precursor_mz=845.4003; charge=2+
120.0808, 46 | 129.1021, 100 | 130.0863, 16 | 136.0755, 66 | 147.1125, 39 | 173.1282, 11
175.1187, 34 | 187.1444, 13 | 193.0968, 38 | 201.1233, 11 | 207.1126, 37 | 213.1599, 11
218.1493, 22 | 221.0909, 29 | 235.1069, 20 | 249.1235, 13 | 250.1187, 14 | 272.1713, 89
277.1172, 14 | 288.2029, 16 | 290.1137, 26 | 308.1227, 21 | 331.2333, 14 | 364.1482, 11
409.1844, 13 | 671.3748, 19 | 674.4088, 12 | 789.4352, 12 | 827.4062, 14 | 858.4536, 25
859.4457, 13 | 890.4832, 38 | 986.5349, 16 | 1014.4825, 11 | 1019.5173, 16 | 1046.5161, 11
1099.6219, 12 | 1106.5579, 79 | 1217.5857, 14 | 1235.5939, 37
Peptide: GYSFESETDTEIIAK
How sure: high, 99%
Could also be: none
Modifications: none
Elemental formula: C74H112N16O29
Theoretical neutral mass: 1688.7781 Da
Share of listed intensity explained: 69%
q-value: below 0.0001
Protein match: glutamine--fructose-6-phosphate transaminase (isomerizing) (100122547, A0A7M7IND0)
Residues: 133-147
Observed mass: 1688.786 Da
Peak annotations:
147.1125,y1
218.1493,y2
331.2333,y3
674.4088,y6
789.4352,y7
890.4832,y8
1019.5173,y9
1106.5579,y10
1235.5939,y11
221.0909,b2
308.1227,b3
129.1021,y1-H2O
130.0863,y1-NH3
201.1233,y2-NH3
1217.5857,y11-H2O
290.1137,b3-H2O
193.0968,a2
207.1126,int SF-CO
235.1069,int SF
249.1235,int FE-CO
277.1172,int FE
364.1482,int SFE
120.0808,imm(F)
136.0755,imm(Y)

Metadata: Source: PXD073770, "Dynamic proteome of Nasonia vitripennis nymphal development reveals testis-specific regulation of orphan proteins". Material from Nasonia vitripennis was analysed. Proteins were cut into peptides with trypsin. Source instrument: Q Exactive HF.